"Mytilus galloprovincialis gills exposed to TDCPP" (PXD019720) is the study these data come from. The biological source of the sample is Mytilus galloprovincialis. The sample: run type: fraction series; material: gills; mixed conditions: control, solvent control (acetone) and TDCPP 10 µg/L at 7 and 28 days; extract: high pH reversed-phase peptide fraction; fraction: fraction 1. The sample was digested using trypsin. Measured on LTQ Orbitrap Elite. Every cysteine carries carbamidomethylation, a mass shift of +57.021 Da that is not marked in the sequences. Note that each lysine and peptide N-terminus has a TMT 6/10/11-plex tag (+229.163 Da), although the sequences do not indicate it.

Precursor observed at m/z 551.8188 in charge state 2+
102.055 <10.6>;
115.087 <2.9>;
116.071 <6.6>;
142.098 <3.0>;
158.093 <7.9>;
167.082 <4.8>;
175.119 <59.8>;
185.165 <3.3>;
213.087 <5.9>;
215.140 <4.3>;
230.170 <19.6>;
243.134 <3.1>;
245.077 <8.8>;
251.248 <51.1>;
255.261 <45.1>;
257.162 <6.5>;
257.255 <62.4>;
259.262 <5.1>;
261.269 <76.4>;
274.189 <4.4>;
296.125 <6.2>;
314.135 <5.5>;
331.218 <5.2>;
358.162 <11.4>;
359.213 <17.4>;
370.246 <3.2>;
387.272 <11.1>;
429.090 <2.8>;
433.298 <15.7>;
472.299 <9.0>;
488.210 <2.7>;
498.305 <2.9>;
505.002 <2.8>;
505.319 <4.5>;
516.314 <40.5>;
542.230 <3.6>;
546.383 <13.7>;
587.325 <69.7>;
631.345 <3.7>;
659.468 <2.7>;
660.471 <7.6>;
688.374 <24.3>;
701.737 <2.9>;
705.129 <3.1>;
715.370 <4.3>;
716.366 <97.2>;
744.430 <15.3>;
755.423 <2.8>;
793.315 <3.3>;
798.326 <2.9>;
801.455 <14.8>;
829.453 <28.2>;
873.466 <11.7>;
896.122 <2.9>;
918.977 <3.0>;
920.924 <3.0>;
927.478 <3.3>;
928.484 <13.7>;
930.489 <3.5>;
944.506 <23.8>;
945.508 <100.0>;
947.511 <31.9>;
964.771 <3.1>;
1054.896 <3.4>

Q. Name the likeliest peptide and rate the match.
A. EIDELVR (confident, 99%)

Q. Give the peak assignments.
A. b4 716.366 | b3 587.325 | y1 175.119 | y4 516.314 | b5 829.453 | a4 688.374 | whole tag 230.170 | b1 359.213 | y6 744.430 | a5 801.455 | internal-IDE 358.162 | y3 387.272 | immonium E 102.055 | b2 472.299 | y1-NH3 158.093 | y2-NH3 257.162 | a1 331.218 | y2 274.189 | y5 631.345 | y3-NH3 370.246 | y4-H2O 498.305

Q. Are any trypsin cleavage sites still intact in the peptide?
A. Count: 0.

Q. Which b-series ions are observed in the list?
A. b1, b2, b3, b4 and b5.